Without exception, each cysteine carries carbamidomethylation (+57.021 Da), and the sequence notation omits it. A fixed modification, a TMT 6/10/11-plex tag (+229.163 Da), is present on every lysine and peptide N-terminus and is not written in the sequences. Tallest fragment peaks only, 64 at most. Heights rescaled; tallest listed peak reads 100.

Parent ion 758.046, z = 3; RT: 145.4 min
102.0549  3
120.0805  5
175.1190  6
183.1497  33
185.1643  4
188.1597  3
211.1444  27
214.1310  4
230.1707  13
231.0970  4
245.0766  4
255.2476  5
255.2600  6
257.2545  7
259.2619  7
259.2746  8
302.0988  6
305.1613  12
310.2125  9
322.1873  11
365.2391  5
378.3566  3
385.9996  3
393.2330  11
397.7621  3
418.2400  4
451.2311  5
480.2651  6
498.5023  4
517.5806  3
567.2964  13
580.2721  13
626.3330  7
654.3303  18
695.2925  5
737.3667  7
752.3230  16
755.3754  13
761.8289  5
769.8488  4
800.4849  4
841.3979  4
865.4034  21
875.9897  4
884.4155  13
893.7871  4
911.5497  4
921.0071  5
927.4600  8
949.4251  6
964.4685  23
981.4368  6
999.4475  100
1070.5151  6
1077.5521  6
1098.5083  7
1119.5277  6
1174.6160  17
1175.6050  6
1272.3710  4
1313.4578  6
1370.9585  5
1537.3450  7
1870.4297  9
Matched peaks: immonium E = 102.0549 | immonium F = 120.0805 | y1 = 175.1190 | internal PI-CO = 183.1497 | internal PI = 211.1444 | whole tag = 230.1707 | internal TE = 231.0970 | internal ED = 245.0766 | internal GDE = 302.0988 | y2-NH3 = 305.1613 | internal VPI = 310.2125 | y2 = 322.1873 | a1 = 365.2391 | b1 = 393.2330 | y3 = 451.2311 | b2 = 480.2651 | b3 = 567.2964 | y4 = 580.2721 | a4 = 626.3330 | b4 = 654.3303 | y5 = 695.2925 | b5-H2O = 737.3667 | y6 = 752.3230 | b5 = 755.3754 | y7 = 865.4034 | b6 = 884.4155 | y8 = 964.4685 | b7-H2O = 981.4368 | b7 = 999.4475 | a8 = 1070.5151 | y9 = 1077.5521 | b8 = 1098.5083 | y10 = 1174.6160
Plausible peptides: {"YSSSTEDVPIVIGDEEFR": 0.99}
PTMs: only the fixed ones
Molecular formula: C97[13C]4H155N22[15N]O36
Calculated monoisotopic mass: 2271.1110 Da
Bond coverage: 17 of 17
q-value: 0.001
Protein's organism: Mytilus galloprovincialis
Precursor neutral mass: 2271.116 Da
Order taken from the database: none

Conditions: The sample comes from Mytilus galloprovincialis. Conditions of this sample: material: oocytes; multiplexed conditions: seawater control, DMSO 1.5 M, ethylene glycol 1.5 M, each cryoprotectant with flash freezing or monitored slow freezing; fraction: 1. The protease here was trypsin. Analysis was carried out on LTQ Orbitrap Elite.